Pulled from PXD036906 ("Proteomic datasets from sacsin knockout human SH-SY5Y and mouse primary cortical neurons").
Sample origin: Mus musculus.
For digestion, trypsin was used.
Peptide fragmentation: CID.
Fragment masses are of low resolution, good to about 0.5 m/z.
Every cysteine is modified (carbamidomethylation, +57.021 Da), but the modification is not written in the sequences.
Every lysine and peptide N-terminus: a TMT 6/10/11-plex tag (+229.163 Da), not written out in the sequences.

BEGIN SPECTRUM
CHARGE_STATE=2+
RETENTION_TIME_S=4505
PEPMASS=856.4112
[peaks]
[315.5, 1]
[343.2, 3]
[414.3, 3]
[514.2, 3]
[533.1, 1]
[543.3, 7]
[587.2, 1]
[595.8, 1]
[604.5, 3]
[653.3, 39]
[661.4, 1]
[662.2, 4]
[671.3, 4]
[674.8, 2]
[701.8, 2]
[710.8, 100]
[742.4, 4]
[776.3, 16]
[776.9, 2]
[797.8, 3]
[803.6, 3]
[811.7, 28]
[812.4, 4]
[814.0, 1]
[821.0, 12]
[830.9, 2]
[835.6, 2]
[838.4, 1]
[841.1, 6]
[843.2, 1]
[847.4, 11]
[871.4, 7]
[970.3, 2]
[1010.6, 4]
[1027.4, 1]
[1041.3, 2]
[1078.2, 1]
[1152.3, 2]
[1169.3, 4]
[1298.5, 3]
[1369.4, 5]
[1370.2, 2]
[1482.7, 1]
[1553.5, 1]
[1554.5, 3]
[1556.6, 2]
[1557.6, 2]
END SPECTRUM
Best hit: LAEQAERYDDMAA - very high
Elemental formula: C69[13C]4H115N18[15N]O26S | Monoisotopic mass: 1710.8086 Da | Share of listed intensity explained: 79% | Bonds covered: 10 of 12 | Observed mass: 1710.808 Da | Peptide ends: one end was not made by the enzyme
Assigned peaks:
343.2: b1+
414.3: b2+
514.2: b7++
543.3: b3+
653.3: b4-H2O+
671.3: b4+
710.8: b10++
742.4: b5+
776.3: b11++
811.7: b12++
841.1: y7+
847.4: parent-H2O++
871.4: b6+
1010.6: b7-NH3+
1041.3: y9+
1169.3: y10+
1298.5: y11+
1369.4: y12+